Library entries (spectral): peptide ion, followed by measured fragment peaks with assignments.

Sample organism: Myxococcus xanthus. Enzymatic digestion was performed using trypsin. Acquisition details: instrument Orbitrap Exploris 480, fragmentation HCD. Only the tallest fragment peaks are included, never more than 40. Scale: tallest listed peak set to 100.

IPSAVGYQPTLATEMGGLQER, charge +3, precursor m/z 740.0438
256.1303	6	internal PSA
268.1662	9	?
294.1815	6	?
304.1623	8	y2+
355.1954	9	internal PSAV
408.7164	10	?
432.2209	15	y3+
466.2668	8	?
468.2821	13	b5+
484.7635	8	?
498.7613	27	?
507.7674	18	?
525.3040	6	b6+
545.3065	6	y4+
555.3041	29	?
564.3120	7	?
575.2838	7	internal PSAVGY
599.8273	9	?
602.3264	33	y5+
641.3456	11	?
650.3505	5	?
659.3480	100	y6+
688.3674	16	b7+
692.8481	8	y13-H2O++
703.3420	12	?
705.3936	8	?
706.3763	6	?
790.3880	79	y7+
816.4258	61	b8+
901.4305	6	?
919.4307	36	y8+
996.5165	27	b10-H2O+
1014.5266	24	b10+
1020.4789	47	y9+
1073.5045	10	y10-H2O+
1091.5162	34	y10+
1127.6115	10	b11+
1198.6521	7	b12+
1204.6028	12	y11+
1384.6903	8	y13-H2O+
Chance of being right: 0.98

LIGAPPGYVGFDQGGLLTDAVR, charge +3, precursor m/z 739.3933
262.0998	22	?
284.1974	46	b3+
345.2251	28	y3+
355.2337	29	b4+
460.2523	25	y4+
514.2651	23	internal PPGYV
561.3015	98	y5+
621.2880	38	?
674.3829	100	y6+
704.3812	28	?
711.4054	24	?
715.4005	29	?
718.7944	48	?
718.9976	37	?
744.4113	22	?
745.4291	25	?
755.4056	25	?
763.4795	24	?
769.4276	35	b8+
787.4731	25	y7+
831.9727	21	?
832.4634	49	?
833.3769	28	?
844.4877	34	y8+
857.4681	29	?
858.5100	21	?
868.4873	27	b9+
901.5081	78	y9+
922.9625	22	y18-NH3++
925.5047	22	b10+
927.5211	21	?
931.4753	93	y18++
943.4967	24	?
984.5411	35	?
1018.5160	24	?
1019.5229	28	?
1029.5621	28	y10+
1072.5698	23	b11+
1144.5951	21	y11+
1429.7030	20	b15+
Chance of being right: 0.99

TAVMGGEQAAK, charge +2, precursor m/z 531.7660
254.1498	3	b3-H2O+
272.1609	39	b3+
273.1681	3	?
274.1894	3	?
288.2038	3	?
289.1870	5	y3+
303.2149	2	?
304.1641	3	?
315.1416	7	?
330.1793	6	?
396.1881	5	y8++
414.2292	5	?
417.2477	6	y4+
432.2111	4	?
443.1877	4	?
445.7224	2	y9++
468.2983	5	?
480.2177	3	?
495.7570	6	?
500.2707	2	?
513.3029	6	?
514.2318	3	?
514.2977	7	?
515.2517	3	?
522.2802	3	?
522.7665	7	p-H2O++
574.2285	4	?
603.3148	10	y6+
613.3299	5	?
616.3298	3	?
660.3314	97	y7+
660.4755	4	?
699.3429	3	?
791.3708	100	y8+
815.4113	3	?
826.4443	3	?
827.4461	13	?
849.3771	3	?
890.4410	36	y9+
961.4738	3	y10+
Chance of being right: 0.99